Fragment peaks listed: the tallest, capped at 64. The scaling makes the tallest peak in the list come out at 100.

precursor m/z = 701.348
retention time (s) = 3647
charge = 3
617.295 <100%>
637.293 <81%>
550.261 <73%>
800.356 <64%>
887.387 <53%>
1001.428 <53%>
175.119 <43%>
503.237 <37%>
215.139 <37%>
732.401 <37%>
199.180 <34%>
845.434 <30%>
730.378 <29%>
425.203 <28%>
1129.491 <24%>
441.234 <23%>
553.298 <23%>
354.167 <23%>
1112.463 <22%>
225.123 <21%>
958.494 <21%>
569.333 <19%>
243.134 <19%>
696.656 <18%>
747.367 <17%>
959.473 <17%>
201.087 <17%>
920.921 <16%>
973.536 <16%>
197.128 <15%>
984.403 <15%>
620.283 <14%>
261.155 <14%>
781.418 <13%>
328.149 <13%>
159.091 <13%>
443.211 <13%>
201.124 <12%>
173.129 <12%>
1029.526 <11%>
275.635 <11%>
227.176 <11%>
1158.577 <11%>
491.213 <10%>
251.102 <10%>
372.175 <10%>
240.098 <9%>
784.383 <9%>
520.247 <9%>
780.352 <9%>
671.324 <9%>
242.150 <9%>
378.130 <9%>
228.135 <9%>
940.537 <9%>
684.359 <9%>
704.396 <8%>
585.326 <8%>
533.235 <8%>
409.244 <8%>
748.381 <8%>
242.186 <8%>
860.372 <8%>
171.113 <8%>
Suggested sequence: LLKDDFLQQNSYSPYDR
ID confidence: 99%
Molecular formula: C94H140N24O31
Calculated monoisotopic mass: 2101.0116 Da
Intensity explained: 41%
Cleavages seen: 9 of 16
Order taken from the database: K3-D5, F6-Q8, P14-D16
Assignments:
175.119: y1
550.261: y4
275.635: y4^2
637.293: y5
800.356: y6
887.387: y7
1001.428: y8
1129.491: y9
227.176: b2
585.326: b5
973.536: b8
533.235: y4-NH3
984.403: y8-NH3
1112.463: y9-NH3
199.180: a2
242.150: int(LQ)
242.186: int(LK)
251.102: int(SY)
378.130: int(DDF)
491.213: int(DDFL)
Further peaks fit a co-eluting peptide: EIEALDLPPM(ox)EK, charge 2, m/z 700.85; its peaks: b2 243.134, b3 372.175, b4 443.211, y4 520.247, y5 617.295, b6 671.324, y6 730.378, y8 958.494, y9 1029.526, y10 1158.577

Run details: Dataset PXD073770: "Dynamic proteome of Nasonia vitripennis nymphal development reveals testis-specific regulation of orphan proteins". The material is from Nasonia vitripennis. Digestion of the proteins employed trypsin. The spectra were recorded on Q Exactive HF.